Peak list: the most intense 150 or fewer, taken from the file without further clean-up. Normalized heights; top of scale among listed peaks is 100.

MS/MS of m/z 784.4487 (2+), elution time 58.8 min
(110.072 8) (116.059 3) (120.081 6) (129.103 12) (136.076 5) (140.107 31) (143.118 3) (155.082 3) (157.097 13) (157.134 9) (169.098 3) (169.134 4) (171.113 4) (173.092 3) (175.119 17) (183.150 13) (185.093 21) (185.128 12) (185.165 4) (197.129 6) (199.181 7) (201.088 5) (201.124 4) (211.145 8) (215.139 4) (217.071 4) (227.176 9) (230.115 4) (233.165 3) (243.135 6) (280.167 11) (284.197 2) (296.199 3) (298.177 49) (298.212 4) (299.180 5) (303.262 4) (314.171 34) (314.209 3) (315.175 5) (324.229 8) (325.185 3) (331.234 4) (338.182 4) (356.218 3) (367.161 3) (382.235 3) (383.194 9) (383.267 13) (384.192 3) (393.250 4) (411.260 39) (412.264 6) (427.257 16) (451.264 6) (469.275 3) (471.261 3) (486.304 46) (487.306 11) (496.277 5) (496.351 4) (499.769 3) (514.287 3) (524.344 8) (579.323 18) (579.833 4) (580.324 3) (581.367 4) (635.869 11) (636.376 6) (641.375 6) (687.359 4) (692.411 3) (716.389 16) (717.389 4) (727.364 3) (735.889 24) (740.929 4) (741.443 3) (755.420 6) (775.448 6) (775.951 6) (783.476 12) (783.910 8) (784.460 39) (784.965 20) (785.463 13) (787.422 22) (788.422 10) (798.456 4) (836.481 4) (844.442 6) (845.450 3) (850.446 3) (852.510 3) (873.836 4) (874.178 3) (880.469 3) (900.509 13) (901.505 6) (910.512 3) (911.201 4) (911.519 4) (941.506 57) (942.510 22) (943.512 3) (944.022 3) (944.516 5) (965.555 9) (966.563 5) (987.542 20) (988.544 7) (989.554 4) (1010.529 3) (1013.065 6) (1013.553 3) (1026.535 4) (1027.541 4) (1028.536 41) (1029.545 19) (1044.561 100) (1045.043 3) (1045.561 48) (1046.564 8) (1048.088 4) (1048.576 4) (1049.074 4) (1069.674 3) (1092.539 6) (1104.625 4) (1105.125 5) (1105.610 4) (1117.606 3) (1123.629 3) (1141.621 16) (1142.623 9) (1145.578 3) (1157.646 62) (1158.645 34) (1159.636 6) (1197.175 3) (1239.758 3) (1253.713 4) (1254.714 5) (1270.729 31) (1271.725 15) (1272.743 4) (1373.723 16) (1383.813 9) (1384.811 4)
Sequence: SPILLGSLAHQIYR (high, 99%)
PTMs: none; Formula: C72H118N20O19; Mass error: -3.4 ppm; Share of listed intensity explained: 51%; Bonds covered: 12 of 13; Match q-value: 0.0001; From protein: 3-hydroxyisobutyrate dehydrogenase, mitochondrial (HIBADH, P31937); Position in protein: 298-311; Precursor neutral mass: 1566.883 Da
Ion assignments: y9 at 1044.561, y10 at 1157.646, b3 at 298.177, y9 13C at 1045.561, b4 at 411.260, y10 13C at 1158.645, y11 at 1270.729, y6 at 787.422, b2 at 185.093, y8 at 987.542, y4 at 579.323, y1 at 175.119, y5 at 716.389, y11 13C at 1271.725, a2 at 157.097, int PI-28 at 183.150, y7 at 900.509, a4 at 383.267, int LA at 185.128, b3-18 at 280.167, y11^2 at 635.869, y6 13C at 788.422, y12 at 1383.813, int LA-28 at 157.134, int IL at 227.176, imm H at 110.072, int PIL at 324.229, int PI at 211.145, y9 13C2 at 1046.564, b5 at 524.344, y8 13C at 988.544, int IL-28 at 199.181, y11^2 13C at 636.376, y3 at 451.264, b4 13C at 412.264, precursor-18^2 13C at 775.951, y7 13C at 901.505, precursor-18^2 at 775.448, b3 13C at 299.180, y11-17 13C at 1254.714, imm Y at 136.076, y5 13C at 717.389, y2 at 338.182, int LG at 171.113, y9-17 at 1027.541, a5 at 496.351, y12 13C at 1384.811, b4-18 at 393.250, b6 at 581.367, int SL at 201.124, y8 13C2 at 989.554, y11-17 at 1253.713, int LG-28 at 143.118, y4 13C at 580.324, y12^2 at 692.411, int LLG at 284.197

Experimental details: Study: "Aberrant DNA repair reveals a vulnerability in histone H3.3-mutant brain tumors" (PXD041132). organism=Homo sapiens. The sample was digested using trypsin. Measured on Q Exactive HF (HCD).